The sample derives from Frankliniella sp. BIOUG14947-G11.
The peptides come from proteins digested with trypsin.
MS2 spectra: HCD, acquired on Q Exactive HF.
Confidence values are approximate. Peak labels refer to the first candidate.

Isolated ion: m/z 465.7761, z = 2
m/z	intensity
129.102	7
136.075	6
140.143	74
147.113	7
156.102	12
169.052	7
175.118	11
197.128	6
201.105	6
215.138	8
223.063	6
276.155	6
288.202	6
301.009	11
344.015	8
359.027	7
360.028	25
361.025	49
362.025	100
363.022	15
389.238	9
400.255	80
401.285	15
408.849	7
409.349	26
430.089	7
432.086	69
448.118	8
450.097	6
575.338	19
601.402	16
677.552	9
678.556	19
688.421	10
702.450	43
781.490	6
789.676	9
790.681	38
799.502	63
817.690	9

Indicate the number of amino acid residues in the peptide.
The peptide has 7 residues.

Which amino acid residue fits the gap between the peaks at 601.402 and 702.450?
The match is threonine (T): gap 101.048, residue mass 101.048.

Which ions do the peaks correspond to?
ion	m/z
y6²⁺	400.26
y6	799.50
y5	702.45
y4	601.40
y3	401.29
y1	175.12
a2	201.11
y2	288.20
y6-H2O	781.49

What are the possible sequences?
MPTK[+72.0211]ILR, probable, 90%

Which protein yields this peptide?
Small ribosomal subunit protein uS10 (LOC113206564, A0A6J1SIR5, Frankliniella occidentalis), residues 57 to 63.

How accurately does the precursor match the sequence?
The mass error is +0.9 ppm, as the calculated m/z is 465.7757.